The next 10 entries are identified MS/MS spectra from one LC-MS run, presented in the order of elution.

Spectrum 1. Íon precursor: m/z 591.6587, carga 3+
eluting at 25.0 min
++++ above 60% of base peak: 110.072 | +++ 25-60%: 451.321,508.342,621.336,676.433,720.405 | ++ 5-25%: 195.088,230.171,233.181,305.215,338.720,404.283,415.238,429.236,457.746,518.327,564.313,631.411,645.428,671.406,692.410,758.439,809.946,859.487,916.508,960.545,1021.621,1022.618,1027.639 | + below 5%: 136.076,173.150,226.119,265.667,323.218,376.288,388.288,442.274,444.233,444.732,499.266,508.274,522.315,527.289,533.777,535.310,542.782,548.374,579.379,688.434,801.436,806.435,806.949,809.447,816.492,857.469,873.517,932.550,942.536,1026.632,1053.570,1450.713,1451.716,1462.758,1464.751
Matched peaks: 451.321 [y1+], 508.342 [y2+], 671.406 [y3+], 758.439 [y4+], 859.487 [y5+], 916.508 [y6+], 1053.570 [y7+], 527.289 [y7++], 404.283 [b1+], 564.313 [b2+], 621.336 [b3+], 720.405 [b4+], 857.469 [b5+], 429.236 [b5++], 457.746 [b6++], 508.274 [b7++], 499.266 [b7-H2O++], 542.782 [b8-H2O++], 376.288 [a1+], 692.410 [a4+], 195.088 [int. HG], 110.072 [immonium H], 136.076 [immonium Y], 305.215 [intact tag]
Suggested sequence: [TMTpro]-VC[Carbamidomethyl]GVHGTSYGK[TMTpro]
Confidence: 99%
Chemical formula: C65[13C]14H127N17[15N]4O22S | Share of listed intensity explained: 66% | From protein: Protein mono-ADP-ribosyltransferase PARP12 (PARP12, Q9H0J9)
Likely co-fragmented peptide: [TMTpro]-VNIGQGSHPQK[TMTpro]/3 at m/z 591.68, with 518.327 [b2+], 579.379 [y2+], 631.411 [b3+], 676.433 [y3+], 688.434 [b4+], 816.492 [b5+], 873.517 [b6+], 960.545 [b7+]

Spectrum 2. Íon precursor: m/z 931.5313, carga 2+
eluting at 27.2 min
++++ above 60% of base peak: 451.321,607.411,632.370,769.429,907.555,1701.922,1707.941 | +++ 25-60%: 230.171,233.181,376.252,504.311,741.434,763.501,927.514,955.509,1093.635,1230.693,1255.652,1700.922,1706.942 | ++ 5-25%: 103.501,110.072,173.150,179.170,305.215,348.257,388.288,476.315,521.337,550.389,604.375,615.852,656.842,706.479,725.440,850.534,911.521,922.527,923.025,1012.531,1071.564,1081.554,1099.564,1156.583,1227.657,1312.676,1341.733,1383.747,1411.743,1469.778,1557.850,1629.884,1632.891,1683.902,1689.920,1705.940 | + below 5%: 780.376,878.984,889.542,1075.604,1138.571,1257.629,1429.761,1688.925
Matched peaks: 451.321 [y1+], 550.389 [y2+], 607.411 [y3+], 706.479 [y4+], 763.501 [y5+], 850.534 [y6+], 907.555 [y7+], 1093.635 [y8+], 1230.693 [y9+], 615.852 [y9++], 376.252 [b1+], 504.311 [b2+], 632.370 [b3+], 769.429 [b4+], 955.509 [b5+], 1012.531 [b6+], 1099.564 [b7+], 1156.583 [b8+], 1255.652 [b9+], 1312.676 [b10+], 656.842 [b10++], 1411.743 [b11+], 889.542 [y7-H2O+], 1341.733 [y10-NH3+], 1469.778 [y11-NH3+], 1081.554 [b7-H2O+], 1138.571 [b8-H2O+], 348.257 [a1+], 476.315 [a2+], 604.375 [a3+], 741.434 [a4+], 927.514 [a5+], 1071.564 [a7+], 1227.657 [a9+], 1383.747 [a11+], 922.527 [parent-H2O++], 923.025 [parent-NH3++], 110.072 [immonium H], 305.215 [intact tag]
Suggested sequence: [TMTpro]-AQQHWGSGVGVK[TMTpro]
Confidence: 99%
Chemical formula: C71[13C]14H134N20[15N]4O22 | Share of listed intensity explained: 70% | From protein: DNA polymerase delta subunit 2 (POLD2, P49005)

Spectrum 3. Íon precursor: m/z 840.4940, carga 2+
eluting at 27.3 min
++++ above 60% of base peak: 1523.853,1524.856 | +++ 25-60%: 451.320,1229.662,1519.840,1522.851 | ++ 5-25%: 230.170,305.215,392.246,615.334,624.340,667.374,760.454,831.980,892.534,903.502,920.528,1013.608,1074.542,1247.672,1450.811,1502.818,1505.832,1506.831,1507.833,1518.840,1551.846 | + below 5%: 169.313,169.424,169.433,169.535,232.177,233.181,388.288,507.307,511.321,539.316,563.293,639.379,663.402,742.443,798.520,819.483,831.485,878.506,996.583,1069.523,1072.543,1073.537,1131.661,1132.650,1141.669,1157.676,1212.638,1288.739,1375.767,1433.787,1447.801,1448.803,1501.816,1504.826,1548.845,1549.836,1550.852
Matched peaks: 451.320 [y1+], 663.402 [y3+], 760.454 [y4+], 1013.608 [y6+], 507.307 [y6++], 1141.669 [y7+], 1288.739 [y8+], 392.246 [b1+], 539.316 [b2+], 667.374 [b3+], 920.528 [b5+], 1229.662 [b8+], 615.334 [b8++], 742.443 [y4-H2O+], 996.583 [y6-NH3+], 903.502 [b5-NH3+], 1212.638 [b8-NH3+], 511.321 [a2+], 639.379 [a3+], 892.534 [a5+], 831.485 [parent-H2O++], 831.980 [parent-NH3++], 563.293 [int. PRPPD], 305.215 [intact tag]
Suggested sequence: [TMTpro]-SFQPRPPDK[TMTpro]
Confidence: 99%
Chemical formula: C64[13C]14H124N16[15N]4O20 | Share of listed intensity explained: 34% | From protein: Cytochrome c oxidase assembly protein COX19 (COX19, Q49B96)

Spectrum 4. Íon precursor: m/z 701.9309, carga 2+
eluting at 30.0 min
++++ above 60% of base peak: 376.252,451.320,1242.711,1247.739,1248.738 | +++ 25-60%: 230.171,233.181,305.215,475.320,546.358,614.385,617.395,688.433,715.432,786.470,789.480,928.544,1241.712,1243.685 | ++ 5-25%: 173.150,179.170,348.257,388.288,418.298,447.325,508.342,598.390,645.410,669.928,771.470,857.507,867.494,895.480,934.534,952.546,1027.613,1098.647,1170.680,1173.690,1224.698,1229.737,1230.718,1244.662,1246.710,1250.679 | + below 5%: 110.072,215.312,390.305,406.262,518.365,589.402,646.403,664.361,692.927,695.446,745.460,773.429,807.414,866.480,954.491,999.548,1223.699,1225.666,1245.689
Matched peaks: 451.320 [y1+], 614.385 [y2+], 715.432 [y3+], 786.470 [y4+], 857.507 [y5+], 928.544 [y6+], 1027.613 [y7+], 376.252 [b1+], 475.320 [b2+], 546.358 [b3+], 617.395 [b4+], 688.433 [b5+], 789.480 [b6+], 952.546 [b7+], 771.470 [b6-H2O+], 934.534 [b7-H2O+], 348.257 [a1+], 447.325 [a2+], 518.365 [a3+], 589.402 [a4+], 692.927 [parent-H2O++], 305.215 [intact tag]
Suggested sequence: [TMTpro]-AVAAATYK[TMTpro]
Confidence: 99%
Chemical formula: C52[13C]14H109N11[15N]4O17 | Share of listed intensity explained: 52% | From protein: Spliceosome associated factor 3, U4/U6 recycling protein (SART3, Q15020)

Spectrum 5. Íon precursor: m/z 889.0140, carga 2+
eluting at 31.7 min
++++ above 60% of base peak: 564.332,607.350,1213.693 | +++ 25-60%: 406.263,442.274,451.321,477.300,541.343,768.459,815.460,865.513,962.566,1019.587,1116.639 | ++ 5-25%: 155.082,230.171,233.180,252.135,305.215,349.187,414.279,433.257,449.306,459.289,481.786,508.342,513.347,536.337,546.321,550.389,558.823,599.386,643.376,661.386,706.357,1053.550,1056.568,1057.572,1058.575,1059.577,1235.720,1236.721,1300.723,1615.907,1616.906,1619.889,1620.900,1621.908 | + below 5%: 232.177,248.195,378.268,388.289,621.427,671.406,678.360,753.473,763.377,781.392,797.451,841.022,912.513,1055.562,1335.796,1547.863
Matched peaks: 451.321 [y1+], 508.342 [y2+], 671.406 [y3+], 768.459 [y4+], 865.513 [y5+], 962.566 [y6+], 481.786 [y6++], 1019.587 [y7+], 1116.639 [y8+], 558.823 [y8++], 1213.693 [y9+], 607.350 [y9++], 1300.723 [y10+], 406.263 [b1+], 477.300 [b2+], 564.332 [b3+], 661.386 [b4+], 815.460 [b6+], 912.513 [b7+], 459.289 [b2-H2O+], 546.321 [b3-H2O+], 643.376 [b4-H2O+], 797.451 [b6-H2O+], 378.268 [a1+], 449.306 [a2+], 536.337 [a3+], 155.082 [int. PG], 252.135 [int. PPG], 349.187 [int. PPGP], 305.215 [intact tag]
Suggested sequence: [TMTpro]-TASPPGPPPYGK[TMTpro]
Confidence: 99%
Chemical formula: C70[13C]14H131N15[15N]4O22 | Share of listed intensity explained: 69% | From protein: Atrophin-1 (ATN1, P54259)

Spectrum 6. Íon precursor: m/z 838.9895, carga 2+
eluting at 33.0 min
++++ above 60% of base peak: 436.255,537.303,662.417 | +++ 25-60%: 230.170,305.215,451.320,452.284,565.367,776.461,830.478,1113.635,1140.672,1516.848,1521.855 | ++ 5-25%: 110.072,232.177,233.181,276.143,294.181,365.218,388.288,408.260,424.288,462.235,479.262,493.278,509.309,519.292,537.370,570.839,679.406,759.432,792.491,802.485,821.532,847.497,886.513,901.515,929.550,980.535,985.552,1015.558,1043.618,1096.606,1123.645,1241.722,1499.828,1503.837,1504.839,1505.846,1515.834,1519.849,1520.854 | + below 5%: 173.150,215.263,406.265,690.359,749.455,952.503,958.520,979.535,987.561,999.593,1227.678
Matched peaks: 451.320 [y1+], 565.367 [y2+], 662.417 [y3+], 776.461 [y4+], 847.497 [y5+], 1043.618 [y7+], 1140.672 [y8+], 570.839 [y8++], 1241.722 [y9+], 436.255 [b1+], 537.303 [b2+], 830.478 [b5+], 901.515 [b6+], 1015.558 [b7+], 759.432 [y4-NH3+], 1123.645 [y8-NH3+], 519.292 [b2-H2O+], 408.260 [a1+], 509.309 [a2+], 802.485 [a5+], 987.561 [a7+], 294.181 [int. PPV], 365.218 [int. PPVA], 479.262 [int. PPVAN], 305.215 [intact tag]
Suggested sequence: [TMTpro]-MTPPVANPNK[TMTpro]
Confidence: 99%
Chemical formula: C62[13C]14H127N15[15N]4O20S | Share of listed intensity explained: 62% | From protein: Mastermind-like protein 3 (MAML3, Q96JK9)

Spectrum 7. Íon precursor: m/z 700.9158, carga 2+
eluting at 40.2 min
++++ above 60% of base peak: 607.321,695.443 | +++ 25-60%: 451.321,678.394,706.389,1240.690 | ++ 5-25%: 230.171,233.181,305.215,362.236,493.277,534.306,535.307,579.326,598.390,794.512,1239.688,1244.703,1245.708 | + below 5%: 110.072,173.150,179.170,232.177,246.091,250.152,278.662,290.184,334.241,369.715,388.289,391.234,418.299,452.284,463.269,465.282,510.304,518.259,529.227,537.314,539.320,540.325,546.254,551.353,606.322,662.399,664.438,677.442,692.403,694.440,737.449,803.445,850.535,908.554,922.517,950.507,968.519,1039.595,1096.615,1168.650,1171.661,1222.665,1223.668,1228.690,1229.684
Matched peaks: 451.321 [y1+], 598.390 [y2+], 695.443 [y3+], 794.512 [y4+], 908.554 [y5+], 1039.595 [y6+], 362.236 [b1+], 493.277 [b2+], 607.321 [b3+], 706.389 [b4+], 803.445 [b5+], 950.507 [b6+], 334.241 [a1+], 465.282 [a2+], 579.326 [a3+], 678.394 [a4+], 922.517 [a6+], 692.403 [parent-NH3++], 246.091 [int. MN], 305.215 [intact tag]
Suggested sequence: [TMTpro]-GMNVPFK[TMTpro]
Confidence: 99%
Chemical formula: C52[13C]14H107N11[15N]4O15S | Share of listed intensity explained: 66% | From protein: Ragulator complex protein LAMTOR4 (LAMTOR4, Q0VGL1)

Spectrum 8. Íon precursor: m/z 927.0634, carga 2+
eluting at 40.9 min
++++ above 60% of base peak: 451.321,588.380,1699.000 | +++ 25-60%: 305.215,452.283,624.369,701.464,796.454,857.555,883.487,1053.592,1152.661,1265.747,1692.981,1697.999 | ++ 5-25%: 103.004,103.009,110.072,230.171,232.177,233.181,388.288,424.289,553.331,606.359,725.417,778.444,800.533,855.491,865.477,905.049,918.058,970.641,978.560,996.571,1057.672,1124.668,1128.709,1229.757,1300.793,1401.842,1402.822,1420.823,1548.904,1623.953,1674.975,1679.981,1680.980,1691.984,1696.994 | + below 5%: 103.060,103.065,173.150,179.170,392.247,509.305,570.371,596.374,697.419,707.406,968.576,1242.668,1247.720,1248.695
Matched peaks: 451.321 [y1+], 588.380 [y2+], 701.464 [y3+], 800.533 [y4+], 857.555 [y5+], 970.641 [y6+], 1057.672 [y7+], 1128.709 [y8+], 1229.757 [y9+], 1300.793 [y10+], 1401.842 [y11+], 452.283 [b1+], 553.331 [b2+], 624.369 [b3+], 725.417 [b4+], 796.454 [b5+], 883.487 [b6+], 996.571 [b7+], 1053.592 [b8+], 1152.661 [b9+], 1265.747 [b10+], 570.371 [y2-H2O+], 606.359 [b3-H2O+], 707.406 [b4-H2O+], 778.444 [b5-H2O+], 865.477 [b6-H2O+], 978.560 [b7-H2O+], 424.289 [a1+], 596.374 [a3+], 697.419 [a4+], 855.491 [a6+], 968.576 [a7+], 1124.668 [a9+], 918.058 [parent-H2O++], 110.072 [immonium H], 305.215 [intact tag]
Suggested sequence: [TMTpro]-FTATASLGVIHK[TMTpro]
Confidence: 99%
Chemical formula: C73[13C]14H143N17[15N]4O22 | Share of listed intensity explained: 69% | From protein: 26S proteasome non-ATPase regulatory subunit 1 (PSMD1, Q99460)

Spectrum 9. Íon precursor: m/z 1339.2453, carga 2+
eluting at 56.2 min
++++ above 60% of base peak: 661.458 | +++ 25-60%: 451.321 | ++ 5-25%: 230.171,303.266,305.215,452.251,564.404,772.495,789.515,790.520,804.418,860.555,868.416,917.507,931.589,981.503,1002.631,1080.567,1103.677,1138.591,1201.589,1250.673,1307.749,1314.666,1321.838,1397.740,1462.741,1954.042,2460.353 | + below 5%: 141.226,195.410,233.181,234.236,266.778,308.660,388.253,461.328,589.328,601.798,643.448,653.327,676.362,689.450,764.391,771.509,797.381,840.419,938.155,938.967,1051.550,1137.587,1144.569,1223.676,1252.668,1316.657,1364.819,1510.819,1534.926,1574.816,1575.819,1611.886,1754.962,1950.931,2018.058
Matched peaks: 451.321 [y1+], 564.404 [y2+], 661.458 [y3+], 789.515 [y4+], 860.555 [y5+], 931.589 [y6+], 1002.631 [y7+], 1103.677 [y8+], 452.251 [b1+], 653.327 [b4+], 797.381 [b6+], 868.416 [b7+], 981.503 [b8+], 1144.569 [b9+], 1201.589 [b10+], 1314.666 [b11+], 1574.816 [b13+], 643.448 [y3-H2O+], 771.509 [y4-H2O+], 772.495 [y4-NH3+], 589.328 [b4-CH4SO+], 676.362 [b5-CH4SO+], 804.418 [b7-CH4SO+], 917.507 [b8-CH4SO+], 1080.567 [b9-CH4SO+], 1137.587 [b10-CH4SO+], 1250.673 [b11-CH4SO+], 1397.740 [b12-CH4SO+], 1510.819 [b13-CH4SO+], 840.419 [a7+], 305.215 [intact tag], 1138.591 [b10-CH4SO+ iso1], 1575.819 [b13+ iso1]
Suggested sequence: [TMTpro]-M[Oxidation]GGSSGALYGLFLTAAAQPLK[TMTpro]
Confidence: 99%
Chemical formula: C109[13C]14H199N25[15N]4O34S | Share of listed intensity explained: 71% | From protein: Triokinase/FMN cyclase (TKFC, Q3LXA3)

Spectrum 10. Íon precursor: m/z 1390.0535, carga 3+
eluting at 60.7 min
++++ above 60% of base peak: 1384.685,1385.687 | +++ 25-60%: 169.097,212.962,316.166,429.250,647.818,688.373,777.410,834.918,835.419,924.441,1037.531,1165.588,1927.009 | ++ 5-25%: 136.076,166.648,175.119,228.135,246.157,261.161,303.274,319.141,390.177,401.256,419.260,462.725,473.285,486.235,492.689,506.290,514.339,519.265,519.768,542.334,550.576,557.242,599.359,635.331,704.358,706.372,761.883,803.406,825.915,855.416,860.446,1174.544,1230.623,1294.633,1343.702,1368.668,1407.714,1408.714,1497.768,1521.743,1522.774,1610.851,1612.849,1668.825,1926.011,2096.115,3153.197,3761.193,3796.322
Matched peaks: 175.119 [y1+], 246.157 [y2+], 473.285 [y4+], 688.373 [y6+], 803.406 [y7+], 1174.544 [y10+], 1384.685 [y12+], 1497.768 [y13+], 1610.851 [y14+], 1926.011 [y17+], 2096.115 [y19+], 419.260 [b1+], 506.290 [b2+], 635.331 [b3+], 706.372 [b4+], 777.410 [b5+], 924.441 [b6+], 1037.531 [b7+], 1165.588 [b8+], 1294.633 [b9+], 1407.714 [b10+], 1521.743 [b11+], 1668.825 [b12+], 860.446 [b6-CH4SO+], 1230.623 [b9-CH4SO+], 169.097 [int. PA], 228.135 [int. LN], 261.161 [int. FL], 316.166 [int. PAF], 319.141 [int. NFG], 390.177 [int. NFGA], 429.250 [int. LPAF], 542.334 [int. PAFLL], 136.076 [immonium Y], 1385.687 [y12+ iso1], 1408.714 [b10+ iso1], 1927.009 [y17+ iso1]
Suggested sequence: [TMTpro]-NSEAAM[Oxidation]LQELNFGAYLGLPAFLLPLNQEDNTNLAR
Confidence: 99%
Chemical formula: C179[13C]7H292N46[15N]2O58S | Share of listed intensity explained: 70% | From protein: Protein arginine N-methyltransferase 5 (PRMT5, O14744)

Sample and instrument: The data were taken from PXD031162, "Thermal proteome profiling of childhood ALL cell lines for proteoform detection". The origin of the sample is Homo sapiens. Proteolysis: trypsin. Run on Q Exactive HF, fragmented with HCD.